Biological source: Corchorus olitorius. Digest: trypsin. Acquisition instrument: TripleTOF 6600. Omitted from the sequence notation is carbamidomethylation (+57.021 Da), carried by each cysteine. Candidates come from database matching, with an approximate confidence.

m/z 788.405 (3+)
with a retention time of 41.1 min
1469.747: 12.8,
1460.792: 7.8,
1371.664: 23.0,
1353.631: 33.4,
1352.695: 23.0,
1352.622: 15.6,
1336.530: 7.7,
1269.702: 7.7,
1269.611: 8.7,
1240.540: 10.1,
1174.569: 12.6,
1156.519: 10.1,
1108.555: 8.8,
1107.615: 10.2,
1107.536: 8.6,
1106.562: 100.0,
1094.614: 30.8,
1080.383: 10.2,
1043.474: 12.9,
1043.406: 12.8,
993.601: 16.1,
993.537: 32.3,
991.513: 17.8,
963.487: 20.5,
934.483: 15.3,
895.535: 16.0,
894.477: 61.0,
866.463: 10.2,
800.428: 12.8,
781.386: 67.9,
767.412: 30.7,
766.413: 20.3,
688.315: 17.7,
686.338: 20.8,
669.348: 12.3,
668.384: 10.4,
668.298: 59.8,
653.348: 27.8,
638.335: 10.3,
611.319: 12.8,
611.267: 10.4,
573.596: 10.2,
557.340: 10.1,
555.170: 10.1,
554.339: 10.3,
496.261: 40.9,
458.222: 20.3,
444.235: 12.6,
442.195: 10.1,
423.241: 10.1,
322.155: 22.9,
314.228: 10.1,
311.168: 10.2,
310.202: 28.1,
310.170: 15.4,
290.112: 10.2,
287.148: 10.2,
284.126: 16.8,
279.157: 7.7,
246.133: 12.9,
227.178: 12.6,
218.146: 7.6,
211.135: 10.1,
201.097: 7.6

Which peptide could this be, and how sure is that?
IPVPFPDPAGDYTVLIGDWYK
Estimated confidence: 0.99

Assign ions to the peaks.
310.17 -> y2, 496.26 -> y3, 611.27 -> y4, 668.30 -> y5, 781.39 -> y6, 894.48 -> y7, 993.54 -> y8, 1094.61 -> y9, 310.20 -> b3, 554.34 -> b5, 766.41 -> b7, 934.48 -> b9, 991.51 -> b10, 1106.56 -> b11, 1269.61 -> b12, 1469.75 -> b14, 1352.62 -> b13-H2O, 227.18 -> int(LI), 284.13 -> int(DPA)

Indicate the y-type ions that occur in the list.
y2, y3, y4, y5, y6, y7, y8 and y9.